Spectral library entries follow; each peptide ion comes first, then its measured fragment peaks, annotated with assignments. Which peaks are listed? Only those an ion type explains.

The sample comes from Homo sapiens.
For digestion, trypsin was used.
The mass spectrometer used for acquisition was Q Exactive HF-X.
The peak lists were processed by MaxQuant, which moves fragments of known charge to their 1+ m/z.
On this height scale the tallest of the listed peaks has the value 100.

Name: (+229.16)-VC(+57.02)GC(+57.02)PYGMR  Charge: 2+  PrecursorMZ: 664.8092
104.0530	4 <immonium M>,
112.0871	5 <immonium R-NH3>,
133.0434	7 <immonium C(cam)>,
136.0761	6 <immonium Y>,
158.0928	11 <y1-NH3>,
175.1195	42 <y1>,
230.1710	100 <whole tag>,
289.1335	3 <y2-NH3>,
301.2446	15 <a1>,
318.1457	6 <int. PYG>,
329.2390	14 <b1>,
346.1553	6 <y3-NH3>,
363.1818	3 <y3>,
378.0910	7 <int. C(+57.02)GC(+57.02)>,
489.2707	6 <b2>,
546.2923	7 <b3>,
606.2724	9 <y5-NH3>,
623.2991	8 <y5>,
678.3289	12 <a4>,
706.3237	28 <b4>,
840.3529	5 <y7>,
938.4464	5 <a6>,
966.4398	4 <b6>,
1000.3835	15 <y8>,
1023.4617	6 <b7>,
1328.6179	58 <parent>
Probability correct: 99%